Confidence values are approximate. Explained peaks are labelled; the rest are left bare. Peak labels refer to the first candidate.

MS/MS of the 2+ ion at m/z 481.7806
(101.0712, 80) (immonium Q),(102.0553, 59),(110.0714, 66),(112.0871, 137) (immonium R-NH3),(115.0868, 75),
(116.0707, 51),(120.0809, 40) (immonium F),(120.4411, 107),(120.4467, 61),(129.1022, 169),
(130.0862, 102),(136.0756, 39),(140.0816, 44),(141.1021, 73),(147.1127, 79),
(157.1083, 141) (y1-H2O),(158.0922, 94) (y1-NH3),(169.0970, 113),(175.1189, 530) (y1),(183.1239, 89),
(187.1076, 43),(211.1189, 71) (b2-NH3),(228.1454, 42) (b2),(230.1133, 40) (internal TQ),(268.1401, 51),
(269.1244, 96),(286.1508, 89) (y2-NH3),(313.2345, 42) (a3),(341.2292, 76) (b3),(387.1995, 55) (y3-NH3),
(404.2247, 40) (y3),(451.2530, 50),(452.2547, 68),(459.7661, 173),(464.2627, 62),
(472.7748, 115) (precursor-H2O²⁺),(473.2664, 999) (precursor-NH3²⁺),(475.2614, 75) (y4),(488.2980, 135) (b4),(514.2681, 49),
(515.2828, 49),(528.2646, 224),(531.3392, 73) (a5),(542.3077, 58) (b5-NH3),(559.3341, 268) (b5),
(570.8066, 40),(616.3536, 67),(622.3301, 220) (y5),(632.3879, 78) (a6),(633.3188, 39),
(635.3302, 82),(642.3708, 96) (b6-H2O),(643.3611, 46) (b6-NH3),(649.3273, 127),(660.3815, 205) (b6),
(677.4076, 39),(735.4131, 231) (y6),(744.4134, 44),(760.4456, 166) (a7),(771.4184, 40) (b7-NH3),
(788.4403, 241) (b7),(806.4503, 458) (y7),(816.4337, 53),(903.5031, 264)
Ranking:
1. RAIFATQR 0.99
Mass error: +0.9 ppm
Explained intensity: 64%
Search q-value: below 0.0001
Source protein: Glycogen [starch] synthase, muscle (GYS1, P13807)
Location: 430-437
Precursor neutral mass: 961.547 Da

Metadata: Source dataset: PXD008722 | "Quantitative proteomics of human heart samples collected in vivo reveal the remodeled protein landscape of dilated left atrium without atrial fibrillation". Organism(s): Homo sapiens. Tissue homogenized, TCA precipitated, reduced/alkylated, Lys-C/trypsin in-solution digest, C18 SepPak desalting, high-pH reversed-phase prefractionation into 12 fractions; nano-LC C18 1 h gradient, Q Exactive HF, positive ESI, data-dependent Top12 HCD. The sample: material: right atrium biopsy; clinical group: mitral valve regurgitation; fraction: 6. Enzyme: trypsin. Ion dissociation was performed by HCD.